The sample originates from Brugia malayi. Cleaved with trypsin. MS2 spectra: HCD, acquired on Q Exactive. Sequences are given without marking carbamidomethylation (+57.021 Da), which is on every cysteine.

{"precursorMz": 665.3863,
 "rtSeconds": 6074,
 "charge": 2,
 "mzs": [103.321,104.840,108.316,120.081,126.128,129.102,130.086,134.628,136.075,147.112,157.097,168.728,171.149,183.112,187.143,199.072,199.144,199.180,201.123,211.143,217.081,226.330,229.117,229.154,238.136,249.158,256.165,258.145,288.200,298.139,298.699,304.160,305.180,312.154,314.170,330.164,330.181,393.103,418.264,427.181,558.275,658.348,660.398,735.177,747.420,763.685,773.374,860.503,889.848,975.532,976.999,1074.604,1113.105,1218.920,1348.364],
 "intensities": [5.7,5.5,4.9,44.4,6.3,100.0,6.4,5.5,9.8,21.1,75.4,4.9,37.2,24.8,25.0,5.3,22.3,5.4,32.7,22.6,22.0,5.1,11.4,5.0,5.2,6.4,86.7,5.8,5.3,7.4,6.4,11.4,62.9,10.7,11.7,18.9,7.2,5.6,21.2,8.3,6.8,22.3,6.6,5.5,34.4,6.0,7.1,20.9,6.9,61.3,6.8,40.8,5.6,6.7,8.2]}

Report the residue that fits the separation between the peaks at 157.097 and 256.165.
Subtraction gives 99.068, which matches the residue mass of valine (V) (99.068).

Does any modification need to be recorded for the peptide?
No, none.

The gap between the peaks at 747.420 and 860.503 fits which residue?
Subtraction gives 113.083, which matches the residue mass of leucine or isoleucine (L/I) (113.084).

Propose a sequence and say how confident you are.
GVVVDISELISAK
P(correct): 99%

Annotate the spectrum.
129.102 is a2, 256.165 is b3, 157.097 is b2, 305.180 is y3, 975.532 is y9, 1074.604 is y10, 171.149 is int VV-CO, 747.420 is y7, 201.123 is y2-NH3, 199.144 is int VV, 217.081 is int SE, 418.264 is y4, 147.112 is y1, 860.503 is y8, 330.164 is int ISE, 314.170 is int VVD, 229.117 is int DI, 312.154 is int ISE-H2O, 130.086 is y1-NH3, 199.072 is int SE-H2O

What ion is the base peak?
The annotation at m/z 129.102 is a2, which stands for the first 2 residues (GV), charge 1+, minus CO.

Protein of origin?
Bm4830, isoform c (Bm4830, A0A1I9G238), residues 498 to 510 (other genes whose proteins hold it: 1).